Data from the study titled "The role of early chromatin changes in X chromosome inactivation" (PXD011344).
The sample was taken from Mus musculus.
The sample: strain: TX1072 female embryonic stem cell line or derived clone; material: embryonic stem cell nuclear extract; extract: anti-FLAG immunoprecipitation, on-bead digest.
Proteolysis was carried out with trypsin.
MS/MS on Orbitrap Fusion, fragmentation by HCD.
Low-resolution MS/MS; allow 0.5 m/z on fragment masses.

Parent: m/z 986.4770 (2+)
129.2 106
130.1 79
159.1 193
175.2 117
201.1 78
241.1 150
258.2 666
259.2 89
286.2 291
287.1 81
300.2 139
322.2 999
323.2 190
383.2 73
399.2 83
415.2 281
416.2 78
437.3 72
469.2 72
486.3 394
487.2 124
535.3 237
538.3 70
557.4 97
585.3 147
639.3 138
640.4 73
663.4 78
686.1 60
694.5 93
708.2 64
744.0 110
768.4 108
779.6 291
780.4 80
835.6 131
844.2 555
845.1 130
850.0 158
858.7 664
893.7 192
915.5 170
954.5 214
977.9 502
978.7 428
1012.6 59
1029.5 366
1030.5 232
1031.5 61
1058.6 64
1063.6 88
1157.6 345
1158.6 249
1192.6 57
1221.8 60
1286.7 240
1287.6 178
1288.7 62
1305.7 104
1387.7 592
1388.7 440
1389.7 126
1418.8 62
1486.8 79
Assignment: WVEAVTEKNFETTDFR
Est. probability: 0.99
Elemental formula: C89H130N22O29; Theoretical neutral mass: 1970.9374 Da; Error: +1.0 ppm; Share of listed intensity explained: 67%; Cleavages seen: 15 of 15; Taxon: Mus musculus; Neutral mass: 1970.939 Da
Peak assignments: 175.2 is y1; 322.2 is y2; 437.3 is y3; 538.3 is y4; 639.3 is y5; 768.4 is y6; 915.5 is y7; 1029.5 is y8; 1157.6 is y9; 1286.7 is y10; 1387.7 is y11; 694.5 is y11²⁺; 1486.8 is y12; 744.0 is y12²⁺; 779.6 is y13²⁺; 844.2 is y14²⁺; 893.7 is y15²⁺; 286.2 is b2; 415.2 is b3; 486.3 is b4; 585.3 is b5; 469.2 is b4-NH3; 258.2 is a2; 557.4 is a5; 1305.7 is a11; 977.9 is p-H2O²⁺; 416.2 is b3 iso1; 487.2 is b4 iso1; 640.4 is y5 iso1; 1030.5 is y8 iso1; 1158.6 is y9 iso1; 1287.6 is y10 iso1; 1388.7 is y11 iso1